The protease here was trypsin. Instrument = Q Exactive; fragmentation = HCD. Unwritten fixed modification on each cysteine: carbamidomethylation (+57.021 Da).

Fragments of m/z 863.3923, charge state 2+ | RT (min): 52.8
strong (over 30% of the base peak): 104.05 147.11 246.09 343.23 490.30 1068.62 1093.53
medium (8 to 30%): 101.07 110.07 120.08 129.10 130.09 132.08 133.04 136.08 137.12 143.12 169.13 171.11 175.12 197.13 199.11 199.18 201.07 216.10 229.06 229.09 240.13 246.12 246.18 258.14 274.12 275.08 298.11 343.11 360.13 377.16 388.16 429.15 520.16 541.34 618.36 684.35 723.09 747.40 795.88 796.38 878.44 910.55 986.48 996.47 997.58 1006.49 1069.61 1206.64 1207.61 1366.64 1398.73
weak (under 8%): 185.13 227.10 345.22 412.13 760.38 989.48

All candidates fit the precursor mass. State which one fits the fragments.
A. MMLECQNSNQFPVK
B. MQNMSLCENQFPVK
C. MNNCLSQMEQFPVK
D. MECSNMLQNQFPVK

C, namely MNNCLSQMEQFPVK. Ion matches (b and y): 5 for A, 5 for B, 13 for C and 5 for D.

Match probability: 0.99
Peak annotations: 101.07: immonium Q | 104.05: immonium M | 120.08: immonium F | 129.10: y1-H2O | 130.09: y1-NH3 | 133.04: immonium C(cam) | 147.11: y1 | 169.13: int. PV-CO | 197.13: int. PV | 216.10: int. SQ | 229.06: b2-NH3 | 229.09: int. NN | 246.09: b2 | 246.12: int. CL-CO | 246.18: y2 | 274.12: int. CL | 275.08: int. NC | 343.11: b3-NH3 | 343.23: y3 | 360.13: b3 | 388.16: int. NCL | 490.30: y4 | 520.16: b4 | 618.36: y5 | 747.40: y6 | 878.44: y7 | 989.48: y8-NH3 | 1006.49: y8 | 1093.53: y9 | 1366.64: y11